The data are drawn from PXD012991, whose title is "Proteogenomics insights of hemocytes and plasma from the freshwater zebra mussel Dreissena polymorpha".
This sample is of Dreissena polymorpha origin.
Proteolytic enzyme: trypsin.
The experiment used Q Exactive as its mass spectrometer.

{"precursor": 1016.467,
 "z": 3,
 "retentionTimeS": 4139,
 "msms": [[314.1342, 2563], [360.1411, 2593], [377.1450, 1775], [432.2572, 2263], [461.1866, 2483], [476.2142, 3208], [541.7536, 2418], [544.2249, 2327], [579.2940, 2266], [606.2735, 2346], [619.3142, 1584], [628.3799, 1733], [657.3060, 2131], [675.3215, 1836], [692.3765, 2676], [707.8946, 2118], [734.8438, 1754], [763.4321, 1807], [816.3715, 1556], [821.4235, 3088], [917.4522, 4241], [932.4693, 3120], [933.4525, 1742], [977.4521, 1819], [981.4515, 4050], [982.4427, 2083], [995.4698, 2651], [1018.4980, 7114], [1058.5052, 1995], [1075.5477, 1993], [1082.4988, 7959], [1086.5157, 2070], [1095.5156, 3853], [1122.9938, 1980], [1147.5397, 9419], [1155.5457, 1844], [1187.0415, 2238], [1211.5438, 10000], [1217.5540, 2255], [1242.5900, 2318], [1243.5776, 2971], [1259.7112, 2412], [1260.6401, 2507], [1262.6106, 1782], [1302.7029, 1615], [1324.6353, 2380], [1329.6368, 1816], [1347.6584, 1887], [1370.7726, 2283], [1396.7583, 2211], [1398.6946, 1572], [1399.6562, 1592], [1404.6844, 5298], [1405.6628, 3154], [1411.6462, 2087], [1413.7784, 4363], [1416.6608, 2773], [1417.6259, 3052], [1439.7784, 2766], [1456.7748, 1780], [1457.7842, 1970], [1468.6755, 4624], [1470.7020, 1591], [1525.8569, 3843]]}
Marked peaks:
314.1342	b3-H2O
360.1411	int. TEE
432.2572	y3
461.1866	b4
541.7536	y8²⁺
544.2249	b5-H2O
579.2940	y4
606.2735	y9²⁺
628.3799	y5-CH4SO
657.3060	b6-H2O
675.3215	b6
692.3765	y5
734.8438	y12²⁺
816.3715	y13²⁺
821.4235	y6
917.4522	y7-CH4SO
932.4693	b8
981.4515	y7
1018.4980	y8-CH4SO
1082.4988	y8
1095.5156	b9
1122.9938	y18²⁺
1147.5397	y9-CH4SO
1187.0415	y19²⁺
1211.5438	y9
1242.5900	b10
1243.5776	y20²⁺
1324.6353	y10
1329.6368	b11
1347.6584	y11-CH4SO
1404.6844	y12-CH4SO
1411.6462	y11
1416.6608	b12
1468.6755	y12
Call: TTEETLKEYFSSYGSIETC[Carbamidomethyl]EIM[Oxidation]KER [0.99]
PTMs: carbamidomethylation on C19 and oxidation on M22; Formula: C130H203N31O49S2; Calculated mass: 3046.3787 Da; Intensity explained: 63%; Bonds covered: 19 of 24; Protein: RRM domain-containing protein (DPMN_128758, A0A9D4H026); Position in protein: 31-55; Neutral mass: 3046.379 Da; Order not shown by the fragments: T1-E4, K23-R25